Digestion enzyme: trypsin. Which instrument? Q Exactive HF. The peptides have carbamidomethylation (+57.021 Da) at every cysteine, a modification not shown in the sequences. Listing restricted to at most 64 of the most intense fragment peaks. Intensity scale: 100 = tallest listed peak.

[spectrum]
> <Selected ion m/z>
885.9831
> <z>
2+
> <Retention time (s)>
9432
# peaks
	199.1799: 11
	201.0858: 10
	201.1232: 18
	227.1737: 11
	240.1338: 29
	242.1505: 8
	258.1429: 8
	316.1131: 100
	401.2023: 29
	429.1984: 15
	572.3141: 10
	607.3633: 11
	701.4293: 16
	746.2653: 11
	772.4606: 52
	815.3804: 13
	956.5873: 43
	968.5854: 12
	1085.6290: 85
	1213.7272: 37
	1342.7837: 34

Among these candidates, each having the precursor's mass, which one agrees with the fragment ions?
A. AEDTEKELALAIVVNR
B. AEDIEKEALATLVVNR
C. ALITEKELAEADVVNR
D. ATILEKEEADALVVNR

Answer: B
The matched b and y ions number 2 for A, 11 for B, 0 for C and 0 for D.

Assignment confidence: 99%
Fragment annotation: 316.11 -> b3; 1085.63 -> y10; 772.46 -> y7; 956.59 -> y9; 1213.73 -> y11; 1342.78 -> y12; 240.13 -> internal EK-H2O; 401.20 -> a4; 701.43 -> y6; 429.20 -> b4; 815.38 -> b7; 607.36 -> y11 2+; 201.09 -> b2; 258.14 -> internal EK